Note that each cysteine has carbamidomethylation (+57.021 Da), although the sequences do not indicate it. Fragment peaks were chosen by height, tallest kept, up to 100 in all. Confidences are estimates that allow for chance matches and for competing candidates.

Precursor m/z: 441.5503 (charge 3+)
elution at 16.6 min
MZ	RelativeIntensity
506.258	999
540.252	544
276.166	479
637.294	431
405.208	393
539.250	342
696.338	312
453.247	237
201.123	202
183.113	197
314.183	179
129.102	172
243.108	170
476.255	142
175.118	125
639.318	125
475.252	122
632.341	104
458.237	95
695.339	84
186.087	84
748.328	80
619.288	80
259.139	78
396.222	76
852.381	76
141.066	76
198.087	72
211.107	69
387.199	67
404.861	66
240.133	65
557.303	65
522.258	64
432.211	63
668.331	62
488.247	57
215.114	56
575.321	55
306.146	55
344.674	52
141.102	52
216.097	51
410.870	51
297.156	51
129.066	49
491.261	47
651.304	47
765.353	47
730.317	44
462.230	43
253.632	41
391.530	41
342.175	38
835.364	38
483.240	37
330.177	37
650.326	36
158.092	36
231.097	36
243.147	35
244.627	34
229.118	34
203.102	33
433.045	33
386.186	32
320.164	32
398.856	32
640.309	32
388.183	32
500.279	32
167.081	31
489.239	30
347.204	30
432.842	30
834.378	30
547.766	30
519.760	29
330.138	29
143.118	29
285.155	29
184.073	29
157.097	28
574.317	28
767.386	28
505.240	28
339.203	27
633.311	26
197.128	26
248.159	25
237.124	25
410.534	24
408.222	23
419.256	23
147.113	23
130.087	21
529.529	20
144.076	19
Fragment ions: 158.092 -> y1-NH3, 175.118 -> y1, 198.087 -> internal-SQ-H2O, 201.123 -> a2, 203.102 -> internal-TE-CO, 211.107 -> b2-H2O, 216.097 -> internal-SQ, 229.118 -> b2, 231.097 -> internal-TE, 244.627 -> y4-H2O++, 253.632 -> y4++, 259.139 -> y2-NH3, 276.166 -> y2, 330.177 -> internal-K[+114.0429]S, 387.199 -> y3-H2O, 388.183 -> y3-NH3, 405.208 -> y3, 453.247 -> b3-H2O, 458.237 -> internal-K[+114.0429]SQ, 488.247 -> y4-H2O, 506.258 -> y4, 539.250 -> y8-NH3++, 547.766 -> y8++, 557.303 -> internal-VK[+114.0429]SQ, 619.288 -> y5-H2O, 637.294 -> y5, 668.331 -> b5-H2O, 748.328 -> y6-NH3, 765.353 -> y6, 834.378 -> y7-H2O, 835.364 -> y7-NH3, 852.381 -> y7
Call: EVK[+114.0429]SQMTETR (99%)
PTMs: a diglycine remnant of ubiquitin on K3 | Elemental formula: C52H91N17O21S | Explained intensity: 51% | Cleavages seen: 8 of 9 | From protein: Titin (Ttn, A2ASS6) | Location: 34302-34311 | Observed mass: 1321.629 Da
Probable second peptide in the scan: GGAGVGSM[+15.9949]TK (2+), giving 147.113 -> y1, 186.087 -> b3, 243.108 -> b4, 248.159 -> y2, 342.175 -> b5, 695.339 -> y7

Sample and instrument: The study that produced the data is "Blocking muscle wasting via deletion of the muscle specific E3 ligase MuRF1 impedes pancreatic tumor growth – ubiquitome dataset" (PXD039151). The biological source of the sample is Mus musculus. Conditions of this sample: material: tibialis anterior muscle (pooled); extract: diGly (K-ε-GG) ubiquitin remnant peptide enrichment. Proteolytic enzyme: trypsin. Recorded with HCD fragmentation (instrument: Orbitrap Fusion Lumos).